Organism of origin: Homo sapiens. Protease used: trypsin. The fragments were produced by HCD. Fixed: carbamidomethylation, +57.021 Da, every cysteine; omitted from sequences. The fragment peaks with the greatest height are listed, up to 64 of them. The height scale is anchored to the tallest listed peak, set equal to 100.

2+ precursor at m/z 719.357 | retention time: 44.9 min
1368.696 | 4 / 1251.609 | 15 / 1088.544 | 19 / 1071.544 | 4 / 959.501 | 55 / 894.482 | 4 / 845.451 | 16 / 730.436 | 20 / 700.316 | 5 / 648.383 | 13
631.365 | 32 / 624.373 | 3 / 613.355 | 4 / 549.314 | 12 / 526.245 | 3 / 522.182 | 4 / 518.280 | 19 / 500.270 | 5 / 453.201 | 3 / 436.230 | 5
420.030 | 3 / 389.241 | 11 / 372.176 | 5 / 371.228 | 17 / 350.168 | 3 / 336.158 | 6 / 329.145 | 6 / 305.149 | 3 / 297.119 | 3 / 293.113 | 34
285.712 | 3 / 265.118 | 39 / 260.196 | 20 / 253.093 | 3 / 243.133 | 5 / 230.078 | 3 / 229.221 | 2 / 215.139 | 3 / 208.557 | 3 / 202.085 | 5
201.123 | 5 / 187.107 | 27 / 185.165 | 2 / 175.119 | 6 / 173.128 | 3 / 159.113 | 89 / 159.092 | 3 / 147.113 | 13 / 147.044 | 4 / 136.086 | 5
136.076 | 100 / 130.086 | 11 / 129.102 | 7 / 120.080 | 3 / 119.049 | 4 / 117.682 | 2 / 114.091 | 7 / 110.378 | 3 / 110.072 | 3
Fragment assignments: 147.113 [y(1)]; 260.196 [y(2)]; 389.241 [y(3)]; 518.280 [y(4)]; 631.365 [y(5)]; 730.436 [y(6)]; 845.451 [y(7)]; 959.501 [y(8)]; 1088.544 [y(9)]; 1251.609 [y(10)]; 187.107 [b(2)]; 350.168 [b(3)]; 129.102 [y(1)-H2O]; 130.086 [y(1)-NH3]; 371.228 [y(3)-H2O]; 500.270 [y(4)-H2O]; 613.355 [y(5)-H2O]; 159.113 [a(2)]; 215.139 [internal LE-CO]; 230.078 [internal ND]; 243.133 [internal LE]; 265.118 [internal YE-CO]; 293.113 [internal YE]; 329.145 [internal NDV]; 372.176 [internal LEQ[+0.9840]]; 522.182 [internal YEND]; 136.076 [Y immonium]
Sequences that fit: {"SVYENDVLEQ[+0.9840]LK": "firm"}
PTMs: deamidation on Q10
Bonds covered: 10 of 11
Protein match: Regulation of nuclear pre-mRNA domain-containing protein 1A (RPRD1A, Q96P16)